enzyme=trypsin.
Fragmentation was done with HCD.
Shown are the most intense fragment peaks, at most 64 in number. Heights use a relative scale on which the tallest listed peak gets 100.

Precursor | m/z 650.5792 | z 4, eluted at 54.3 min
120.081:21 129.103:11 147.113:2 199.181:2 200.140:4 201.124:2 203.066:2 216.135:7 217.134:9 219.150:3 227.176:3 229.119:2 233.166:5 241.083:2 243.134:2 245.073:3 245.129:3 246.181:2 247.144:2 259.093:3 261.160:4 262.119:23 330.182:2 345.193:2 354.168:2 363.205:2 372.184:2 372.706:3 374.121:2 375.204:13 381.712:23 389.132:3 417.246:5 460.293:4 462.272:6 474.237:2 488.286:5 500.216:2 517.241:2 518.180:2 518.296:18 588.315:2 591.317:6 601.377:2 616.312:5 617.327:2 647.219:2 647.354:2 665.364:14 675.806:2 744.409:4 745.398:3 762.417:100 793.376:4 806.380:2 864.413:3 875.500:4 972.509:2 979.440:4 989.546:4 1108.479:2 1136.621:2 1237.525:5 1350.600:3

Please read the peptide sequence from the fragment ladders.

Precursor m/z 650.5792, charge 4+, neutral mass 2598.288 Da.

We read the y series from the C-terminus, starting from water plus a proton (19.018):
y1 147.113: +128.095 = K
y2 246.181: +99.068 = V
y4 417.246: +171.065 = tentatively G + N, order unknown
y5 518.296: +101.050 = T
y6 665.364: +147.068 = F
y7 762.417: +97.053 = P
y8 875.500: +113.083 = L/I
y9 989.546: +114.046 = N
y10 1136.621: +147.075 = F
How far from the last y ion to MH+? 1462.67 = a stretch that the mass alone does not identify

b series (read from the N-terminus; start 1.007, a proton):
b2 216.135: +215.128 = tentatively K + S, order unknown
b3 363.205: +147.070 = F
b4 462.272: +99.067 = V
b5 591.317: +129.045 = E
b7 793.376: +202.059 = tentatively A + M, or D + S, order unknown
b8 864.413: +71.037 = A
b9 979.440: +115.027 = D
b10 1108.479: +129.039 = E
b11 1237.525: +129.046 = E
b12 1350.600: +113.075 = L/I

The complement of y 1136.621 lies 113.08 from b 1350.600: L/I

Sequence with mass gaps: [gap 215.128]FVE[gap 202.059]ADEELLFNLPFT[gap 171.065]VK. Each L may be isoleucine.

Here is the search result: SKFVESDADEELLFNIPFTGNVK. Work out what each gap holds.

215.128 Da is SK, whose residues add up to 215.127.
202.059 Da is SD, whose residues add up to 202.059.
171.065 Da is GN, whose residues add up to 171.064.
Whole peptide: calculated 2598.285 Da, measured 2598.288.

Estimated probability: 99%
Assignments:
120.081  Imm-F
129.103  y1-H2O
147.113  y1
199.181  int. LL-CO
201.124  int. VE-CO
203.066  int. SD
216.135  b2
217.134  int. PF-CO
219.150  int. FV-CO
227.176  int. LL
229.119  int. VE
233.166  int. LF-CO
241.083  int. EE-H2O
243.134  int. EL
245.129  int. PF
246.181  y2
247.144  int. FV
259.093  int. EE
261.160  int. LF
262.119  int. FN
345.193  b3-H2O
363.205  b3
372.706  y7-H2O(2+)
374.121  int. DEE
375.204  int. LFN
381.712  y7(2+)
389.132  int. SDAD
417.246  y4
462.272  b4
488.286  int. LLFN
517.241  int. PFTGN
518.296  y5
591.317  b5
616.312  int. PFTGNV
647.354  y6-H2O
665.364  y6
675.806  b12(2+)
744.409  y7-H2O
745.398  y7-NH3
762.417  y7
793.376  b7
864.413  b8
875.500  y8
972.509  y9-NH3
979.440  b9
989.546  y9
1108.479  b10
1136.621  y10
1237.525  b11
1350.600  b12